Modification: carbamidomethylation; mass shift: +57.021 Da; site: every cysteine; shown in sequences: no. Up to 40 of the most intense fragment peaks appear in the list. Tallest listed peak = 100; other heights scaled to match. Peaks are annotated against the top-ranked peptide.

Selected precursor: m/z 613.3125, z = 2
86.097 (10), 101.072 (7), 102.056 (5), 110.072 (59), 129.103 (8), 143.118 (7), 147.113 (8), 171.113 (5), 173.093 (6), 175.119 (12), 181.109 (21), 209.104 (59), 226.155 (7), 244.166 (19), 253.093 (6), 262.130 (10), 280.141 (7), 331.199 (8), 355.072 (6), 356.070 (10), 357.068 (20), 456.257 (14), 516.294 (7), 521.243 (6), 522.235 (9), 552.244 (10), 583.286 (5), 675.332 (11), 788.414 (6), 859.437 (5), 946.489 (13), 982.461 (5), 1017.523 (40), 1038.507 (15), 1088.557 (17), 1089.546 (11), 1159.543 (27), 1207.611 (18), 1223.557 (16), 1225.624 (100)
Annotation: 1225.62 [precursor], 110.07 [Imm-H], 209.10 [b2], 1017.52 [y11], 181.11 [a2], 244.17 [y2], 1088.56 [y12], 946.49 [y10], 675.33 [y7], 262.13 [b3-H2O], 86.10 [Imm-L/I], 331.20 [y3], 129.10 [y1-H2O], 147.11 [y1], 226.16 [y2-H2O], 280.14 [b3], 788.41 [y8], 102.06 [Imm-E], 982.46 [b11]
Putative IDs:
* HAASALSAGESPK, 0.99
PTMs: none
Precursor mass error: +0.5 ppm
Explained intensity: 65%
Backbone bonds with an ion: 8 of 12
From protein: Release factor glutamine methyltransferase (prmC, A0A7H8UH87)
Observed mass: 1224.610 Da
Order taken from the database: S4-A5, S7-E10

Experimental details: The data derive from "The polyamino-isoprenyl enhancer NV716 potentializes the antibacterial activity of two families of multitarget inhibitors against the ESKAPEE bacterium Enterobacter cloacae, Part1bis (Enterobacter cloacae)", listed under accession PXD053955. Sample: Enterobacter cloacae. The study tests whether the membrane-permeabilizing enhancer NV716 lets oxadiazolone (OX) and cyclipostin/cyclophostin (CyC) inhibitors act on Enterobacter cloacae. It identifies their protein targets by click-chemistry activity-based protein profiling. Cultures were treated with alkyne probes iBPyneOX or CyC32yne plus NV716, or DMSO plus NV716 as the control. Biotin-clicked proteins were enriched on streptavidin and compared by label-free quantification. Protease used: trypsin. Instrument used: Q Exactive Plus. Processing: isotope clusters collapsed and converted to charge 1; other peaks left as measured.